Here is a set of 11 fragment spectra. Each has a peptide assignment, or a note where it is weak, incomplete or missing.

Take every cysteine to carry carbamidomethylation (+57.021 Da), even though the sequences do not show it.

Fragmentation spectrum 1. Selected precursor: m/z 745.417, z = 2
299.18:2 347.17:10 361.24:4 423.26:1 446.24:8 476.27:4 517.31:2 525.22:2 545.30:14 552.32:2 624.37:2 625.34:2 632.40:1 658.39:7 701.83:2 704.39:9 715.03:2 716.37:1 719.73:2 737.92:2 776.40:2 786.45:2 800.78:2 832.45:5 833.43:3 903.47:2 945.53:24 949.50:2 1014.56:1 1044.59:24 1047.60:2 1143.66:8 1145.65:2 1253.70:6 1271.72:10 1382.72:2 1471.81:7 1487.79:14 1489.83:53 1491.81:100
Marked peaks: y2 +K[hydroxyisobutyryl]K at 361.24 | y3 +D at 476.27 | y5 +DL at 704.39 | y6 +Q at 832.45 | y7 +L at 945.53 | y8 +V at 1044.59 | y9 +V at 1143.66 | y10 +Q at 1271.72 | b3 +FAQ at 347.17 | b4 +V at 446.24 | b5 +V at 545.30 | b6 +L at 658.39 | b7 +Q at 786.45 | b9 +DL at 1014.56 | y10-H2O at 1253.70 | a5 at 517.31 | precursor at 1489.83
Plausible peptides:
1. FAQVVLQDLDK[hydroxyisobutyryl]K - 85%

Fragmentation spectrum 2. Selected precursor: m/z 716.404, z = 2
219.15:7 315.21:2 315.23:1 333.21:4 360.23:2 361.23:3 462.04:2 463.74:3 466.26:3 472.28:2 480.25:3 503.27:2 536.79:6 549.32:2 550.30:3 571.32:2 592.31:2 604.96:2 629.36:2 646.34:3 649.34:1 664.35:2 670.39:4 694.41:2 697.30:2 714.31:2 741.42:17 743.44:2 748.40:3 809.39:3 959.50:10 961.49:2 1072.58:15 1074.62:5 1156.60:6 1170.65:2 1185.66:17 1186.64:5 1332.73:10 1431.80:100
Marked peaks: y3 +SVK at 333.21 | y5 +TH at 571.32 | y6 +V at 670.39 | y7 +A at 741.42 | y8 +W[Dioxidation] at 959.50 | y8(2+) at 480.25 | y9 +I at 1072.58 | y9(2+) at 536.79 | y10 +L at 1185.66 | y11 +F at 1332.73 | b3 +VFL at 360.23 | b9(2+) at 550.30 | b10 +S at 1186.64 | y3-H2O at 315.21 | a2 at 219.15 | precursor at 1431.80 | int. FLIW[Dioxidation] at 592.31
Plausible peptides:
1. VFLIW[Dioxidation]AVTHSVK - 90%

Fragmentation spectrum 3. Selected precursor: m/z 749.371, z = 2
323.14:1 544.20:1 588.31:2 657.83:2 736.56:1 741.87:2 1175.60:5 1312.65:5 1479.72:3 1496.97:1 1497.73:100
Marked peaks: y10 at 1175.60 | y10(2+) at 588.31 | y11 +H at 1312.65 | b3 +ANH at 323.14 | precursor at 1497.73
Plausible peptides:
1. ANHPMDAEVTK[hydroxyisobutyryl]AK - 25%
2. ANHPMDAEVTKAK[hydroxyisobutyryl] - 10%

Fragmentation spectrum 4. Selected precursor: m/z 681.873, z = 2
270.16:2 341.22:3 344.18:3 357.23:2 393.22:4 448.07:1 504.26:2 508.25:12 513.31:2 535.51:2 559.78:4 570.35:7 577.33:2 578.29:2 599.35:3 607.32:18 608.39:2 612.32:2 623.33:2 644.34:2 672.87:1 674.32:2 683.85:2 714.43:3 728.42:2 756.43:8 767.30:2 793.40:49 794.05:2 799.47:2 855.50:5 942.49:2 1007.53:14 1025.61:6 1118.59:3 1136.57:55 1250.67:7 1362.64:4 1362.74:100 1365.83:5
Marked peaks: y3 +FAR at 393.22 | y4 +D at 508.25 | y5 +V at 607.32 | y6 +W at 793.40 | y7 +K[hydroxyisobutyryl] at 1007.53 | y8 +E at 1136.57 | b4 at 570.35 | b5 +W at 756.43 | b6 +V at 855.50 | y8-H2O(2+) at 559.78 | precursor-H2O(2+) at 672.87 | precursor at 1362.74 | int. EK[hydroxyisobutyryl] at 344.18
Plausible peptides:
1. IIEK[hydroxyisobutyryl]WVDFAR - 90%

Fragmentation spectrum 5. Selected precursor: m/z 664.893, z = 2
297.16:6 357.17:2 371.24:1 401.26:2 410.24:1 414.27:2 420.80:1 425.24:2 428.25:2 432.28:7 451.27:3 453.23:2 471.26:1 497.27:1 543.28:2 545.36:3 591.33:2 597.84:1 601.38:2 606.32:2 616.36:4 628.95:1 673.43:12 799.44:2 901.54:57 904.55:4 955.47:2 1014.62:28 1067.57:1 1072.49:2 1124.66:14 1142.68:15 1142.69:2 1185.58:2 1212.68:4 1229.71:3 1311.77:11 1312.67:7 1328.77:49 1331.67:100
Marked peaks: y3 +K[hydroxyisobutyryl]AK at 432.28 | y4 +I at 545.36 | y5 +Q at 673.43 | y7 +DI at 901.54 | y7(2+) at 451.27 | y8 +L at 1014.62 | y9 +Q at 1142.68 | y10 +S at 1229.71 | b4 at 428.25 | b5 +D at 543.28 | y3-H2O at 414.27 | y9-H2O at 1124.66 | y10-NH3 at 1212.68 | b3-H2O at 297.16 | b4-H2O at 410.24 | precursor at 1328.77 | int. QLD at 357.17
Plausible peptides:
1. VSQLDIQIK[hydroxyisobutyryl]AK - 80%
2. VSQLDIQIKAK[hydroxyisobutyryl] - 10%

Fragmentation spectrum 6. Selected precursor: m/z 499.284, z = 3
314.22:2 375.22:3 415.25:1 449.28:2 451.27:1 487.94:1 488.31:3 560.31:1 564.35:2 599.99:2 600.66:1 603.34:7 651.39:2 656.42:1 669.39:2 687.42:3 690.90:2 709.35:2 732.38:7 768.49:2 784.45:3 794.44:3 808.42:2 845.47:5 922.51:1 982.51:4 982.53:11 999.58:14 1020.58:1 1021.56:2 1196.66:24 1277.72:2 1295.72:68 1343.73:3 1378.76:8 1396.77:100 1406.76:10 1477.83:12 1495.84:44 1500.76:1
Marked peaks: y3 +VEK at 375.22 | y4 +I at 488.31 | y5 +D at 603.34 | y6 +E at 732.38 | y7 +L at 845.47 | y8 +H at 982.53 | y9 +K[hydroxyisobutyryl] at 1196.66 | y10 +V at 1295.72 | y11 +T at 1396.77 | b5 at 651.39 | y10-H2O at 1277.72 | y11-H2O at 1378.76 | precursor at 1495.84 | int. TVK[hydroxyisobutyryl] at 415.25 | int. VK[hydroxyisobutyryl]H at 451.27 | int. VK[hydroxyisobutyryl]HL at 564.35
Plausible peptides:
1. VTVK[hydroxyisobutyryl]HLEDIVEK - 90%

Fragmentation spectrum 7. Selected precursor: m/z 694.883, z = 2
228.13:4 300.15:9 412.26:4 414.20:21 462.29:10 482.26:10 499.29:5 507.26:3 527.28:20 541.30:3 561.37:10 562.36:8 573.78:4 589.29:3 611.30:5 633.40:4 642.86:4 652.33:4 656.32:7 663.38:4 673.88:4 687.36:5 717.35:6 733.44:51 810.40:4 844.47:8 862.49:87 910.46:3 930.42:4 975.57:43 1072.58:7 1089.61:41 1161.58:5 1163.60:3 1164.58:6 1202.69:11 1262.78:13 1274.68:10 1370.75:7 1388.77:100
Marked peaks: y3 +K[hydroxyisobutyryl]TK at 462.29 | y4 +V at 561.37 | y6 +TA at 733.44 | y7 +E at 862.49 | y8 +I at 975.57 | y9 +N at 1089.61 | y10 +L at 1202.69 | b3 +DAL at 300.15 | b4 +N at 414.20 | b5 +I at 527.28 | b6 +E at 656.32 | y7-H2O at 844.47 | y9-NH3 at 1072.58 | b8-H2O at 810.40 | a5 at 499.29 | precursor at 1388.77 | int. LN at 228.13 | int. ALNI at 412.26
Plausible peptides:
1. DALNIETAVK[hydroxyisobutyryl]TK - 85%

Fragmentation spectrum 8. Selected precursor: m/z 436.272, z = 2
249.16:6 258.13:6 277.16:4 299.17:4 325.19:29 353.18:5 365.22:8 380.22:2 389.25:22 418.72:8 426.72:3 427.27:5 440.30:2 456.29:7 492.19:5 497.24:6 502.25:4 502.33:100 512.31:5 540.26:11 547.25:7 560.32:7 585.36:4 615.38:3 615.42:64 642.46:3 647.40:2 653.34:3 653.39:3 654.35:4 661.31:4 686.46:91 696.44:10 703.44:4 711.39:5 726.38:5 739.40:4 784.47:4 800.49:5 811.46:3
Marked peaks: y2 +K[hydroxyisobutyryl]R at 389.25 | y3 +I at 502.33 | y4 +L at 615.42 | y5 +A at 686.46 | y6 +N at 800.49 | b4-NH3 at 353.18 | precursor-H2O(2+) at 427.27 | int. NAL at 299.17
Plausible peptides:
1. ANALIK[hydroxyisobutyryl]R - 90%

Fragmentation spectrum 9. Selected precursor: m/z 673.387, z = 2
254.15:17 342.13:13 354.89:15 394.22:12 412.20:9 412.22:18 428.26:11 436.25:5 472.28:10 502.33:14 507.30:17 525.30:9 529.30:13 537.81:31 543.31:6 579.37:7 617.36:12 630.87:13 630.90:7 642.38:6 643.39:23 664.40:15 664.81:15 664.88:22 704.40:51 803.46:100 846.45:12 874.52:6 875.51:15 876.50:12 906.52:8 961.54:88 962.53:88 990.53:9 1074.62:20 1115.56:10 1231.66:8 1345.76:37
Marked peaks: y3 +K[hydroxyisobutyryl]LR at 502.33 | y4 +D at 617.36 | y5 +S at 704.40 | y6 +V at 803.46 | y8 +SA at 961.54 | y9 +I at 1074.62 | y9(2+) at 537.81 | b5 at 472.28 | b6 +A at 543.31 | b7 +V at 642.38 | y9-NH3(2+) at 529.30 | b3-H2O at 254.15 | b6-H2O at 525.30 | precursor-NH3(2+) at 664.88
Plausible peptides:
1. ASLISAVSDK[hydroxyisobutyryl]LR - 90%

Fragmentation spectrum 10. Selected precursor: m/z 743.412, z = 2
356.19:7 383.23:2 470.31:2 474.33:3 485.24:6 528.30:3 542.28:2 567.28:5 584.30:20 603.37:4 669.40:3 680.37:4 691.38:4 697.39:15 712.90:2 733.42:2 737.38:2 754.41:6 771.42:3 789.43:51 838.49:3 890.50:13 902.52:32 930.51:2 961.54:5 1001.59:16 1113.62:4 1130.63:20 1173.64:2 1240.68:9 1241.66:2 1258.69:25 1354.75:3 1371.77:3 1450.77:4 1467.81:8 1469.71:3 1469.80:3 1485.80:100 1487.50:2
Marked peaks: y3 +K[hydroxyisobutyryl]LK at 474.33 | y4 +E at 603.37 | y6 +GE at 789.43 | y7 +L at 902.52 | y8 +V at 1001.59 | y9 +E at 1130.63 | y10 +Q at 1258.69 | y11 +L at 1371.77 | b3 +NLQ at 356.19 | b4 +E at 485.24 | b5 +V at 584.30 | b6 +L at 697.39 | b7 +G at 754.41 | y6-H2O at 771.42 | y10-H2O at 1240.68 | y10-NH3 at 1241.66 | y11-NH3 at 1354.75 | b5-NH3 at 567.28 | b6-NH3 at 680.37 | b7-NH3 at 737.38 | a6 at 669.40
Plausible peptides:
1. NLQEVLGEEK[hydroxyisobutyryl]LK - 90%

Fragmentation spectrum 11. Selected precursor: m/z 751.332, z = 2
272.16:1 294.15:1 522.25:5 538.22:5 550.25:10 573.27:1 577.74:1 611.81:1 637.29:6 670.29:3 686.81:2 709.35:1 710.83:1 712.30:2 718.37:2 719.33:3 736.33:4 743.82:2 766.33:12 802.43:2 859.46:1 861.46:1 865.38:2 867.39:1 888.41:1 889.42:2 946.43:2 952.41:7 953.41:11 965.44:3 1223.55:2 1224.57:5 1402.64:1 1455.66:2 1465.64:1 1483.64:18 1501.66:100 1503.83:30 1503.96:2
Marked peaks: y2 +M[Oxidation]K at 294.15 | y4 +DE at 538.22 | y5 +V at 637.29 | y6 +E at 766.33 | y7 +W at 952.41 | y9 +GK[hydroxyisobutyryl] at 1223.55 | b4 at 550.25 | b5 +W at 736.33 | b6 +E at 865.38 | y7-CH4SO at 888.41 | b7-H2O at 946.43 | a4 at 522.25 | precursor-CH4SO(2+) at 719.33 | precursor at 1501.66
Plausible peptides:
1. YDGK[hydroxyisobutyryl]WEVDEM[Oxidation]K - 90%

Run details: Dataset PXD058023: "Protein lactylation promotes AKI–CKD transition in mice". Sample species: Mus musculus. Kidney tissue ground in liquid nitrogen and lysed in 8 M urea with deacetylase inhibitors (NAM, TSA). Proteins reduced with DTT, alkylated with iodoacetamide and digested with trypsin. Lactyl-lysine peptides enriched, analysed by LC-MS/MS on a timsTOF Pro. Proteins were subjected to digestion with trypsin. Source instrument: timsTOF Pro. Charge deconvolution was applied to those fragments whose charge was readable.